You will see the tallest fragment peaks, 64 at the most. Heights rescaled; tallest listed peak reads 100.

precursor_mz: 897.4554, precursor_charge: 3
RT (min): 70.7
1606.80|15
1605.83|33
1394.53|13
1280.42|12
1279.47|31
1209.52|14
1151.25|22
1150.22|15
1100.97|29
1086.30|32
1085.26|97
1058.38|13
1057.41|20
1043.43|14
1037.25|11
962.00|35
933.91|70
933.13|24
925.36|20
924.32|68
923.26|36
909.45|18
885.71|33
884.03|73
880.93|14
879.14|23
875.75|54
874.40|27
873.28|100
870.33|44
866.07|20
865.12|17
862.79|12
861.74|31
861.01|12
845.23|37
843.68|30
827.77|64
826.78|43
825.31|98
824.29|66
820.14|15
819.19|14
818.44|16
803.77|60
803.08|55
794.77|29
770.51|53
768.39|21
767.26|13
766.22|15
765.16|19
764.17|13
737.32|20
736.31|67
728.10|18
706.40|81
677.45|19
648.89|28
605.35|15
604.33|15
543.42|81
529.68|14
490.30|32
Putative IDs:
1) (tmt)-YLTEHPDPNNENIVGYN(deam)NK(tmt) - likely, 80%
2) (tmt)-YLTEHPDPNN(deam)ENIVGYNNK(tmt) - unlikely, 10%
Protein match: Pre-mRNA-processing-splicing factor 8 (PRPF8, Q6P2Q9)
Species: Homo sapiens
Measured neutral mass: 2689.344 Da
Marked peaks, assuming the first:
1606.80|15 (y12 M+1)
1605.83|33 (y12)
1394.53|13 (y10)
1280.42|12 (?)
1279.47|31 (?)
1209.52|14 (?)
1151.25|22 (?)
1150.22|15 (?)
1100.97|29 (b17^2)
1086.30|32 (b7 M+1)
1085.26|97 (b7)
1058.38|13 (?)
1057.41|20 (a7)
1043.43|14 (b16^2)
1037.25|11 (y7)
962.00|35 (b15^2)
933.91|70 (b14^2)
933.13|24 (?)
925.36|20 (y6 M+1)
924.32|68 (y6)
923.26|36 (?)
909.45|18 (y14^2)
885.71|33 (?)
884.03|73 (b13^2)
880.93|14 (?)
879.14|23 (?)
875.75|54 (?)
874.40|27 (b5 M+1)
873.28|100 (b5)
870.33|44 (?)
866.07|20 (?)
865.12|17 (?)
862.79|12 (?)
861.74|31 (?)
861.01|12 (y13^2)
845.23|37 (?)
843.68|30 (?)
827.77|64 (b12^2)
826.78|43 (?)
825.31|98 (y5)
824.29|66 (?)
820.14|15 (?)
819.19|14 (?)
818.44|16 (b12-H2O^2)
803.77|60 (y12^2)
803.08|55 (?)
794.77|29 (?)
770.51|53 (b11^2)
768.39|21 (y4)
767.26|13 (?)
766.22|15 (?)
765.16|19 (?)
764.17|13 (?)
737.32|20 (b4 M+1)
736.31|67 (b4)
728.10|18 (?)
706.40|81 (?)
677.45|19 (?)
648.89|28 (b9^2)
605.35|15 (?)
604.33|15 (?)
543.42|81 (b7^2)
529.68|14 (?)
490.30|32 (y2)

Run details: Taxon: Homo sapiens. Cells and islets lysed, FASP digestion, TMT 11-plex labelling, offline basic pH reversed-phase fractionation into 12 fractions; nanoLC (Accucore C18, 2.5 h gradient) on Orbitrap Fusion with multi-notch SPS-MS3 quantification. Sample details: run type: fraction series; material: hiPSC-derived pancreatic endocrine cells and adult pancreatic islets (mixed in TMT pool); extract: basic pH reversed-phase peptide fraction. The protease used was trypsin. Acquisition: CID on Orbitrap Fusion. Low-resolution MS/MS; allow 0.5 m/z on fragment masses.